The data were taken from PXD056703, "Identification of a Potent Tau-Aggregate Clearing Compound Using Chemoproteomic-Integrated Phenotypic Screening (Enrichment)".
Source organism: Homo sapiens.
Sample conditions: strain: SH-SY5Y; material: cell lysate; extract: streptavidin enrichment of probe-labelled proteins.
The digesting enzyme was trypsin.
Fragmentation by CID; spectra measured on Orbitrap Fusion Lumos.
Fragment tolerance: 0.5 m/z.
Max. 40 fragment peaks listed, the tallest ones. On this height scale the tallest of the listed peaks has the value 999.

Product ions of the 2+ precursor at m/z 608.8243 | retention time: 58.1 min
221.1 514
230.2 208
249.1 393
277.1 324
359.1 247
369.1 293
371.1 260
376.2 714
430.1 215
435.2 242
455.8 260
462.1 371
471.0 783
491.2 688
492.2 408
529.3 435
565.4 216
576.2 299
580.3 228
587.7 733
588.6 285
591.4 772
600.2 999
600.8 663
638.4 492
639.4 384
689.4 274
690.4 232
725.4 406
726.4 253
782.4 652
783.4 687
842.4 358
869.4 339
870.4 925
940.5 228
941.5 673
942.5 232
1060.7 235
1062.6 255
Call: YLASGSFDK(tmt)
Confidence in the match: 0.99
Modifications: a TMT 6/10/11-plex tag on K9 | Matched intensity: 36% | Bonds covered: 7 of 8 | Neutral mass: 1215.634 Da | Stretches of unproven order: Y1-L2
Fragment ions:
376.2,y1
491.2,y2
638.4,y3
725.4,y4
782.4,y5
869.4,y6
940.5,y7
471.0,y7^2
277.1,b2
435.2,b4
249.1,a2
600.2,precursor-18^2